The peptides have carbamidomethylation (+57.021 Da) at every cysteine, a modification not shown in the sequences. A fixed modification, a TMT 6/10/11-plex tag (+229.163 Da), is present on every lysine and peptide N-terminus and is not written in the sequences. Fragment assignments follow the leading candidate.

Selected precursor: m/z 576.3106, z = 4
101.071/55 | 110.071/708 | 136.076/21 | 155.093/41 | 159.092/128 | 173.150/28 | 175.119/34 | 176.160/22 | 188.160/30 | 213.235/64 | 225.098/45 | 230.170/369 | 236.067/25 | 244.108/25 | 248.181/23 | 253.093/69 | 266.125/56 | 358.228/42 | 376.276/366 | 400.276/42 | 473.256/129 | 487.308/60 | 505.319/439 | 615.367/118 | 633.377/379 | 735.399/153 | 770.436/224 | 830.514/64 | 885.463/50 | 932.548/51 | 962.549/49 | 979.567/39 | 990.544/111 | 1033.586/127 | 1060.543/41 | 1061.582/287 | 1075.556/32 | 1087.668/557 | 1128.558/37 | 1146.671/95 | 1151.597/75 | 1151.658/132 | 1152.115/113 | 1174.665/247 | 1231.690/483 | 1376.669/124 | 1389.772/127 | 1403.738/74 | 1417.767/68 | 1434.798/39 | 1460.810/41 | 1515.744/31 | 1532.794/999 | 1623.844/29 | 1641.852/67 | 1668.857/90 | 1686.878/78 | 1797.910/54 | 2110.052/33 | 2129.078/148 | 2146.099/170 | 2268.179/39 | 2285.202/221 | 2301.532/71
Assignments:
376.276,y1+ +K
505.319,y2+ +E
633.377,y3+ +Q
770.436,y4+ +H
885.463,y5+ +D
1128.558,y7+ +GW
358.228,b1+ +Q
473.256,b2+ +D
830.514,b3+ +K
990.544,b4+ +C
1061.582,b5+ +A
1174.665,b6+ +L
1231.690,b7+ +G
1417.767,b8+ +W
1532.794,b9+ +D
1797.910,b11+ +HQ
487.308,y2-H2O+
615.367,y3-H2O+
962.549,a4+
1033.586,a5+
1146.671,a6+
1389.772,a8+
225.098,int DH-CO
244.108,int GW
253.093,int DH
266.125,int HQ
101.071,imm(Q)
110.071,imm(H)
159.092,imm(W)
230.170,intact tag
ID: QDKCALGWDHQEK
Estimated confidence: high
Modified residues: only the fixed ones; Formula: C92[13C]12H163N24[15N]3O29S; Theoretical neutral mass: 2301.2144 Da; Error: -0.5 ppm; Intensity explained: 68%; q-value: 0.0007; Protein: Src substrate cortactin (CTTN, Q14247); Organism: Homo sapiens; Observed mass: 2301.213 Da

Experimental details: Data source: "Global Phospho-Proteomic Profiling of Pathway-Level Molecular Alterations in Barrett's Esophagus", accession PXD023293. This one is from Homo sapiens. Sample details: material: esophageal biopsy; multiplexed: Barrett's esophagus, paired adjacent normal and non-Barrett's control biopsies. Proteins were digested with trypsin. Acquisition instrument: Q Exactive HF-X. The software merged each recognised isotope cluster into one peak at charge 1.